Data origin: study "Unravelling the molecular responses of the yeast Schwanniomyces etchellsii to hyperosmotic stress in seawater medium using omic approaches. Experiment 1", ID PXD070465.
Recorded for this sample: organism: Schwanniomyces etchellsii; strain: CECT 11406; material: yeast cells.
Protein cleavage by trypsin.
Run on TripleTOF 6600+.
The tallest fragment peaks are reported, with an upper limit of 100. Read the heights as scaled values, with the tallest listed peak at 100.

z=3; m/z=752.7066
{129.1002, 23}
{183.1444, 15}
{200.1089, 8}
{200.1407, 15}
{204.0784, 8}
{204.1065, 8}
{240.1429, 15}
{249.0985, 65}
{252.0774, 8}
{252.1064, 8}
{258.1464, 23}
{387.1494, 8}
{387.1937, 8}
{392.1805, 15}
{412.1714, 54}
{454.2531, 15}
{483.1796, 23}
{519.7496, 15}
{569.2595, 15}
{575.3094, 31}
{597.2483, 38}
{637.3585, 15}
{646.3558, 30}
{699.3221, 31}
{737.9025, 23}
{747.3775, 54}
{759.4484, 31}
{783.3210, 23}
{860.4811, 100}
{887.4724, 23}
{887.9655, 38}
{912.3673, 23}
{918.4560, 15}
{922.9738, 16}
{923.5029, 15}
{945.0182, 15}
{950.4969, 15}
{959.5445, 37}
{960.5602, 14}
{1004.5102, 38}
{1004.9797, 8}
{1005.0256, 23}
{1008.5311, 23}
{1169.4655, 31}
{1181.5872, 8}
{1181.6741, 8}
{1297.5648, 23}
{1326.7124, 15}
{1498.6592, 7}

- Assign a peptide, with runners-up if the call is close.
  1. [Gln->pyro-Glu]-QHYANWEQEKVTLATEVAR (99%)

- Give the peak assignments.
    860.4811 y8
  249.0985 b2
  1004.5102 y17++
  597.2483 b5
  959.5445 y9
  575.3094 y5
  759.4484 y7
  1169.4655 b9
  646.3558 y6
  258.1464 internal EK
  783.3210 b6
  887.4724 y15++
  912.3673 b7
  1297.5648 b10
  922.9738 y16++
  1326.7124 y12-H2O
  387.1494 internal EQE

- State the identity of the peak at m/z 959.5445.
  m/z 959.5445 is y9: the last 9 residues (VTLATEVAR), charge 1+.

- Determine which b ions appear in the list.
  b2, b5, b6, b7, b9 and b10.

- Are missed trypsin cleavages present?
  1 missed, following K10.